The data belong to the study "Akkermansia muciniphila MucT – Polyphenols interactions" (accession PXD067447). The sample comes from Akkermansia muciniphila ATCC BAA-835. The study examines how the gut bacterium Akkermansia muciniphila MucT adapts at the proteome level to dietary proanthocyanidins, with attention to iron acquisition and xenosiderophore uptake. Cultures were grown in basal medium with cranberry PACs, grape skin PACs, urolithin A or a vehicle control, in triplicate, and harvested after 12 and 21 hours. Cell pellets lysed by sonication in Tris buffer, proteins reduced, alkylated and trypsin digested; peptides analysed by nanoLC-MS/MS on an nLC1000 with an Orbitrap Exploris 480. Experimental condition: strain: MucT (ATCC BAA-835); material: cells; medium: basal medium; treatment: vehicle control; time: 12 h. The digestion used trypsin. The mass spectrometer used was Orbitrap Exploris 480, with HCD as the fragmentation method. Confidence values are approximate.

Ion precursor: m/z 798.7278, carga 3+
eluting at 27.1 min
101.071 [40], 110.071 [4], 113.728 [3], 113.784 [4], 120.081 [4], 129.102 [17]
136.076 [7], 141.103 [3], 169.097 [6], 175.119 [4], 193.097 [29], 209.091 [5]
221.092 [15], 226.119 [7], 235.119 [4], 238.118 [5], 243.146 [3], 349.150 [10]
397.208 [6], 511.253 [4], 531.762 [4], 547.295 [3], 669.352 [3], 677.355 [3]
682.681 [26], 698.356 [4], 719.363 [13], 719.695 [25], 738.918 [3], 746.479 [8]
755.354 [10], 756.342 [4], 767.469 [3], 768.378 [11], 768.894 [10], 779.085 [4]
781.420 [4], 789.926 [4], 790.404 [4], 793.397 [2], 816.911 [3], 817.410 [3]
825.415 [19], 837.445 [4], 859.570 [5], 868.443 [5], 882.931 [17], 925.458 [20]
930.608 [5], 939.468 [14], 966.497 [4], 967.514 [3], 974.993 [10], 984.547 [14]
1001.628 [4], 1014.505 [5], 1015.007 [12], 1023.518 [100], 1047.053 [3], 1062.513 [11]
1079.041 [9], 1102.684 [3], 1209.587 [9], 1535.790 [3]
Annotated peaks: y1 +R = 175.119 | y6 = 755.354 | y7 +L = 868.443 | y8 +G = 925.458 | y9 +H = 1062.513 | y9(2+) = 531.762 | y10 +F = 1209.587 | y11(2+) +K = 669.352 | y13 +PT = 1535.790 | y14(2+) +N = 825.415 | y15(2+) +D = 882.931 | y16(2+) +L = 939.468 | y17(2+) +A = 974.993 | y18(2+) +P = 1023.518 | y18(3+) = 682.681 | b2 +GY = 221.092 | b3 +Q = 349.150 | y14-NH3(2+) = 816.911 | y18-H2O(2+) = 1014.505 | y18-NH3(2+) = 1015.007 | y19-NH3(2+) = 1079.041 | a2 = 193.097 | int. PA-CO = 141.103 | int. PA = 169.097 | int. QP = 226.119 | int. PALD = 397.208 | int. PALDN = 511.253 | immonium Q = 101.071 | immonium H = 110.071 | immonium F = 120.081 | immonium Y = 136.076 | y14-NH3(2+) 13C = 817.410
Proposed peptide: GYQPALDNPTKFHGLGSYC(+71.04)VR
Assignment confidence: likely
Observed mass: 2393.162 Da